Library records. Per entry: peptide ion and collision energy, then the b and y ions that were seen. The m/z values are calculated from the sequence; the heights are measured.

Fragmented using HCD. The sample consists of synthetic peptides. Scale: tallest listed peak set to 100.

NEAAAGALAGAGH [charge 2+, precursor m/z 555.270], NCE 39
• 156.077 | 75 <y1>
• 213.098 | 51 <y2>
• 244.093 | 100 <b2>
• 284.135 | 20 <y3>
• 315.130 | 53 <b3>
• 341.157 | 45 <y4>
• 386.167 | 9 <b4>
• 412.194 | 36 <y5>
• 525.278 | 16 <y6>
• 596.315 | 6 <y7>
• 653.337 | 18 <y8>
• 724.374 | 13 <y9>
• 795.411 | 8 <y10>
• 866.448 | 4 <y11>

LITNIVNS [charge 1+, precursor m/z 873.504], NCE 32
• 220.093 | 9 <y2>
• 227.175 | 41 <b2>
• 319.161 | 7 <y3>
• 328.223 | 16 <b3>
• 432.245 | 2 <y4>
• 442.266 | 100 <b4>
• 555.350 | 64 <b5>
• 654.419 | 9 <b6>
• 768.461 | 2 <b7>

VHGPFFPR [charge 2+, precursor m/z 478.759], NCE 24
• 237.135 | 58 <b2>
• 272.172 | 2 <y2>
• 294.156 | 11 <b3>
• 419.240 | 1 <y3>
• 429.224 | 63 <y7^2>
• 663.361 | 15 <y5>
• 685.346 | 2 <b6>
• 720.383 | 100 <y6>
• 857.442 | 1 <y7>

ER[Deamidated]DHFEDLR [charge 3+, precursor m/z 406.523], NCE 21
• 175.119 | 10 <y1>
• 202.119 | 5 <y3^2>
• 266.640 | 1 <y4^2>
• 287.135 | 1 <b2>
• 288.203 | 100 <y2>
• 340.174 | 12 <y5^2>
• 343.648 | 1 <b5^2>
• 403.230 | 75 <y3>
• 408.704 | 18 <y6^2>
• 465.683 | 3 <b7^2>
• 466.217 | 100 <y7^2>
• 532.273 | 17 <y4>
• 539.221 | 4 <b4>
• 544.760 | 5 <y8^2>
• 679.341 | 14 <y5>

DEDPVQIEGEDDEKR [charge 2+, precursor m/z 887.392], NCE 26
• 175.119 | 4 <y1>
• 245.077 | 3 <b2>
• 303.214 | 4 <y2>
• 360.104 | 6 <b3>
• 432.257 | 5 <y3>
• 457.157 | 8 <b4>
• 547.283 | 2 <y4>
• 556.225 | 8 <b5>
• 609.784 | 5 <y10^2>
• 662.310 | 3 <y5>
• 684.284 | 11 <b6>
• 707.844 | 100 <y12^2>
• 765.358 | 18 <y13^2>
• 791.353 | 3 <y6>
• 797.368 | 12 <b7>
• 829.879 | 10 <y14^2>
• 848.374 | 19 <y7>
• 926.410 | 4 <b8>
• 977.417 | 28 <y8>
• 983.432 | 2 <b9>
• 1090.501 | 23 <y9>
• 1218.560 | 16 <y10>
• 1414.681 | 4 <y12>

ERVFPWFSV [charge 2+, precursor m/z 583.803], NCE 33
• 118.086 | 16 <y1>
• 205.118 | 63 <y2>
• 266.648 | 2 <b4^2>
• 286.151 | 5 <b2>
• 315.174 | 9 <b5^2>
• 352.187 | 4 <y3>
• 385.219 | 8 <b3>
• 408.214 | 6 <b6^2>
• 481.748 | 3 <b7^2>
• 525.264 | 2 <b8^2>
• 532.288 | 53 <b4>
• 629.341 | 7 <b5>
• 635.319 | 5 <y5>
• 815.420 | 100 <b6>
• 962.488 | 46 <b7>
• 1049.520 | 8 <b8>

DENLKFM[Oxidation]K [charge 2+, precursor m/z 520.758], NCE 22
• 147.113 | 27 <y1>
• 245.077 | 100 <b2>
• 294.148 | 16 <y2>
• 398.723 | 74 <y6^2>
• 441.217 | 59 <y3>
• 463.244 | 19 <y7^2>
• 600.299 | 29 <b5>
• 747.367 | 8 <b6>
• 796.439 | 90 <y6>
• 894.403 | 25 <b7>

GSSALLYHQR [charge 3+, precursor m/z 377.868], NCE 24
• 145.061 | 32 <b2>
• 175.119 | 11 <y1>
• 220.622 | 14 <y3^2>
• 302.154 | 31 <y4^2>
• 303.130 | 1 <b4>
• 303.178 | 24 <y2>
• 358.696 | 57 <y5^2>
• 415.238 | 100 <y6^2>
• 440.236 | 52 <y3>
• 450.756 | 51 <y7^2>
• 494.272 | 69 <y8^2>
• 603.300 | 100 <y4>
• 716.384 | 58 <y5>
• 829.468 | 19 <y6>

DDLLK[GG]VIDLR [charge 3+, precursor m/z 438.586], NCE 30
• 175.119 | 17 <y1>
• 231.061 | 20 <b2>
• 288.203 | 100 <y2>
• 344.145 | 35 <b3>
• 403.230 | 50 <y3>
• 429.264 | 10 <y6^2>
• 457.229 | 11 <b4>
• 485.806 | 9 <y7^2>
• 516.314 | 58 <y4>
• 615.382 | 41 <y5>
• 699.367 | 12 <b5>
• 857.520 | 9 <y6>

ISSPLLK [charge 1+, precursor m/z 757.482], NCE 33
• 147.113 | 7 <y1>
• 201.123 | 2 <b2>
• 260.197 | 38 <y2>
• 288.155 | 5 <b3>
• 373.281 | 7 <y3>
• 385.208 | 29 <b4>
• 470.334 | 100 <y4>
• 498.292 | 36 <b5>
• 557.366 | 35 <y5>
• 611.376 | 10 <b6>
• 644.398 | 17 <y6>

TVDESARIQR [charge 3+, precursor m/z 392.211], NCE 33
• 175.119 | 44 <y1>
• 201.123 | 12 <b2>
• 303.178 | 4 <y2>
• 322.204 | 3 <y5^2>
• 365.720 | 20 <y6^2>
• 416.262 | 7 <y3>
• 430.241 | 52 <y7^2>
• 487.754 | 100 <y8^2>
• 537.289 | 20 <y9^2>

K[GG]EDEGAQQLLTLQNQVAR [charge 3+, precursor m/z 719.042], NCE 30
• 175.119 | 9 <y1>
• 246.156 | 13 <y2>
• 345.224 | 8 <y3>
• 372.188 | 9 <b2>
• 372.662 | 7 <b6^2>
• 414.738 | 4 <y7^2>
• 436.691 | 16 <b7^2>
• 465.262 | 3 <y8^2>
• 473.283 | 7 <y4>
• 487.215 | 4 <b3>
• 500.720 | 30 <b8^2>
• 521.804 | 3 <y9^2>
• 557.262 | 14 <b9^2>
• 587.326 | 34 <y5>
• 613.804 | 4 <b10^2>
• 616.257 | 10 <b4>
• 664.328 | 5 <b11^2>
• 673.279 | 9 <b5>
• 715.385 | 63 <y6>
• 744.316 | 25 <b6>
• 828.469 | 42 <y7>
• 872.374 | 23 <b7>
• 929.516 | 100 <y8>
• 1000.433 | 36 <b8>
• 1042.600 | 48 <y9>
• 1113.517 | 17 <b9>
• 1155.684 | 13 <y10>
• 1226.601 | 4 <b10>
• 1283.743 | 3 <y11>
• 1327.649 | 3 <b11>